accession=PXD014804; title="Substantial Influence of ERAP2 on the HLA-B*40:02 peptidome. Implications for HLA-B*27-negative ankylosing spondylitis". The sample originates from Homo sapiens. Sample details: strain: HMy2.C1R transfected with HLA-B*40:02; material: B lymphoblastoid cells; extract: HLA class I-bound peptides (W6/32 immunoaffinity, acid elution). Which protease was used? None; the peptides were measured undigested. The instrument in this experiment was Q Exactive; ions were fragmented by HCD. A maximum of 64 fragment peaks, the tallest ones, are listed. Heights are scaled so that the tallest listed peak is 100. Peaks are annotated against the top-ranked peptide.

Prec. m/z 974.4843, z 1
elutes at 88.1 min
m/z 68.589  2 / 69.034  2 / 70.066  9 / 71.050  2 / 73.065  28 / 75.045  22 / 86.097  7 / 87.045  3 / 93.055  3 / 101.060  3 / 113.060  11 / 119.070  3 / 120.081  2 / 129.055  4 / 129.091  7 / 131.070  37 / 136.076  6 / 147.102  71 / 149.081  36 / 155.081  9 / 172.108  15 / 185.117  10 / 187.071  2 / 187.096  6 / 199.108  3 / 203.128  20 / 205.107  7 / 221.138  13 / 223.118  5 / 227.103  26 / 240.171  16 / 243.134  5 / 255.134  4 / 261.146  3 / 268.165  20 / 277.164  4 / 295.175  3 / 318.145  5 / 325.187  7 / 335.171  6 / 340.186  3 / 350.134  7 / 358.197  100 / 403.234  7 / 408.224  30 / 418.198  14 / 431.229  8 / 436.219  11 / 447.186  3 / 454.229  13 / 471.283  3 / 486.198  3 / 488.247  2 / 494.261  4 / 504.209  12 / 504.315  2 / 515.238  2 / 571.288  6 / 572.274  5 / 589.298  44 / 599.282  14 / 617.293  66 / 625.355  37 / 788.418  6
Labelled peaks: 261.146 is y2, 358.197 is y3, 471.283 is y4, 625.355 is y6, 788.418 is y7, 187.071 is b2, 350.134 is b3, 447.186 is b4, 504.209 is b5, 617.293 is b6, 243.134 is y2-H2O, 340.186 is y3-H2O, 486.198 is b5-H2O, 599.282 is b6-H2O, 589.298 is a6, 268.165 is int(PGI), 318.145 is int(YPG), 431.229 is int(YPGI), 494.261 is int(PGIPE), 70.066 is imm(P), 86.097 is imm(L/I), 136.076 is imm(Y)
Call: GEYPGIPEL (high, 99%)
Modified residues: none
Calculated monoisotopic mass: 973.4757 Da
Intensity explained: 43%
Bonds covered: 6 of 8
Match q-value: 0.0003
From protein: Tesmin (TESMIN, Q9Y4I5)
Position in protein: 95-103
Precursor neutral mass: 973.477 Da